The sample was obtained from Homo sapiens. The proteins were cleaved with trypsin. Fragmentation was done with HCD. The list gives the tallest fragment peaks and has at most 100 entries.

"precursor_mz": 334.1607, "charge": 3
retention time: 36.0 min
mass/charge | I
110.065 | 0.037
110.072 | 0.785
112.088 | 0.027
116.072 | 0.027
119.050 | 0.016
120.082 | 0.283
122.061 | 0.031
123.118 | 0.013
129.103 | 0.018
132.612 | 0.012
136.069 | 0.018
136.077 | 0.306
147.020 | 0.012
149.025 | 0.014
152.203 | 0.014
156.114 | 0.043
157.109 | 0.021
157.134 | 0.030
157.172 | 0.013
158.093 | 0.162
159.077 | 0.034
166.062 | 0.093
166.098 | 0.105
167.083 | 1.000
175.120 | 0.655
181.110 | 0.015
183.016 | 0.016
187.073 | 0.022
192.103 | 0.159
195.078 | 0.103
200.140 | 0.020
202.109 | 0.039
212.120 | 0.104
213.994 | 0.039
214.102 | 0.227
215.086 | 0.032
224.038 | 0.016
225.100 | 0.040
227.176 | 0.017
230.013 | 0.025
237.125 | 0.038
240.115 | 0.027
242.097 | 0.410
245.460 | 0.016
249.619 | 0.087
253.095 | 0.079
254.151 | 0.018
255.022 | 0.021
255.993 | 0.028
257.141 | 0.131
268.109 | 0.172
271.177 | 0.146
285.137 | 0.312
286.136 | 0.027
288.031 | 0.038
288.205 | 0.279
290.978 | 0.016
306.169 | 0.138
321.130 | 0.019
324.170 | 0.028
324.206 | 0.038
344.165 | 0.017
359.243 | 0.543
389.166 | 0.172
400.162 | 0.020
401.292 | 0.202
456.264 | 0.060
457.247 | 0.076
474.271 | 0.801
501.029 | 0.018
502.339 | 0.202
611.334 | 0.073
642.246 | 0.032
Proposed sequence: [-17.0265]-QMFHDALR, strong, 90%
Precursor mass error: +0.6 ppm
Bond coverage: 5 of 7
Species: Homo sapiens
What each peak is: imm. H (110.072); imm. R-NH3 (112.088); imm. F (120.082); y1-H2O (157.109); y1-NH3 (158.093); internal-DA-CO (159.077); y1 (175.120); internal-DA (187.073); a2 (215.086); internal-HD-CO (225.100); internal-HD (253.095); internal-FH-CO (257.141); y2-NH3 (271.177); internal-FH (285.137); y2 (288.205); y5^2 (306.169); y3 (359.243); internal-FHD (400.162); y4-H2O (456.264); y4-NH3 (457.247); y4 (474.271); y5 (611.334)